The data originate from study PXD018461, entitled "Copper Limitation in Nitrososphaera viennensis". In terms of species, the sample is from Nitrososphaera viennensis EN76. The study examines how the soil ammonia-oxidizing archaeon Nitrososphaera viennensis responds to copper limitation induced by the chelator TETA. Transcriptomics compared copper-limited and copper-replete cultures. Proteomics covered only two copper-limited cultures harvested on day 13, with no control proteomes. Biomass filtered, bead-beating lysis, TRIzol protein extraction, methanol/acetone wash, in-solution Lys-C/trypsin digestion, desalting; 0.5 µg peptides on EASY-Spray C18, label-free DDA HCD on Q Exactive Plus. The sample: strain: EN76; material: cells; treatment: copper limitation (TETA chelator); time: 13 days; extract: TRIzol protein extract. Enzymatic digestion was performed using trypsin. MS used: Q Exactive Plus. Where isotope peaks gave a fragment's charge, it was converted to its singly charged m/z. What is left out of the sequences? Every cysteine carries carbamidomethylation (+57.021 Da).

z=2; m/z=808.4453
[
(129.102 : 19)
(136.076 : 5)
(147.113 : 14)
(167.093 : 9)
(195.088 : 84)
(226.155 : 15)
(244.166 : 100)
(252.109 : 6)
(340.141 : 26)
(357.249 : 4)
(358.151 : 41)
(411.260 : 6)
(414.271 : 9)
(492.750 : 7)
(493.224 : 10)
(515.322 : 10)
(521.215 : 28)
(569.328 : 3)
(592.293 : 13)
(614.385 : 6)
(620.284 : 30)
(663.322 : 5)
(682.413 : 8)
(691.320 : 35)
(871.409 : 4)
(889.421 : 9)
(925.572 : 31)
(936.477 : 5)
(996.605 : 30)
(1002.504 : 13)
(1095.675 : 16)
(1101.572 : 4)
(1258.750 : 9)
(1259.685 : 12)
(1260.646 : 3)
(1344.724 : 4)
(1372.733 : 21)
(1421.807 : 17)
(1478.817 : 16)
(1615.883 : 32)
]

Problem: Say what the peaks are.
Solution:
129.102	y1-H2O
136.076	Y immonium
147.113	y1
167.093	a2
195.088	b2
226.155	y2-H2O
244.166	y2
340.141	b3-H2O
357.249	y3
358.151	b3
411.260	int PTIV
414.271	y4
492.750	b9-H2O^2+
515.322	y5
521.215	b4
569.328	int PTIVTG
614.385	y6
620.284	b5
663.322	a6
691.320	b6
871.409	b8-H2O
889.421	b8
925.572	y9
996.605	y10
1002.504	b9
1095.675	y11
1101.572	b10
1258.750	y12
1344.724	a13
1372.733	b13
1421.807	y13
1478.817	y14
1615.883	precursor

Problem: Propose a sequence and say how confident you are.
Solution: HGYYVAPTIVTGLPK (99%)